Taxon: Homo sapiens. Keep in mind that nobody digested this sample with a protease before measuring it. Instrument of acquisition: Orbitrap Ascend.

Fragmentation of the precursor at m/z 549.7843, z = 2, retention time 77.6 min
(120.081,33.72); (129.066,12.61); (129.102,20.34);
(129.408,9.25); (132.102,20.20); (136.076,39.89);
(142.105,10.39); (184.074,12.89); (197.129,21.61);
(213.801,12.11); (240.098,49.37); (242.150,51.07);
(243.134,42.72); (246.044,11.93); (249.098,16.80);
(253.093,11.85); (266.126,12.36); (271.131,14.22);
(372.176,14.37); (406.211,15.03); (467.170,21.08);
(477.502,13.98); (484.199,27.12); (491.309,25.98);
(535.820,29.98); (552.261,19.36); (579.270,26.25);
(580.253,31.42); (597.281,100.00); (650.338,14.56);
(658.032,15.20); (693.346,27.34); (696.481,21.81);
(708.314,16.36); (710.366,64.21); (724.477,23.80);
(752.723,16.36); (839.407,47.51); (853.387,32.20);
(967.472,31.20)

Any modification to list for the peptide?
No modifications to list.

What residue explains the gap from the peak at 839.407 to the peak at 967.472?
The spacing comes out at 128.065. That corresponds to glutamine (Q), residue mass 128.059.

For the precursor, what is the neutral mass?
1097.554 Da, calculated as (m/z − 1.00728) × 2.

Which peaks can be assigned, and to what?
y1 = 132.102, y2-H2O = 242.150, y2-NH3 = 243.134, b2-NH3 = 249.098, b2 = 266.126, y3-NH3 = 372.176, b4-NH3 = 467.170, b4 = 484.199, b5-H2O = 579.270, b5-NH3 = 580.253, b5 = 597.281, b6-NH3 = 693.346, b6 = 710.366, b7 = 839.407, b8 = 967.472

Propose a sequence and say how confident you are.
QHSMILEQI
Confidence: 0.99
Close rivals: none close

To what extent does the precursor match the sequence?
theoretical_mz=549.7842; error=+0.1 ppm.

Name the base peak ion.
The peak at m/z 597.281 is the ion b5, which here means the first 5 residues (QHSMI), charge 1+.

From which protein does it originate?
Probable E3 ubiquitin-protein ligase HERC3 (HERC3, Q15034), residues 474 to 482.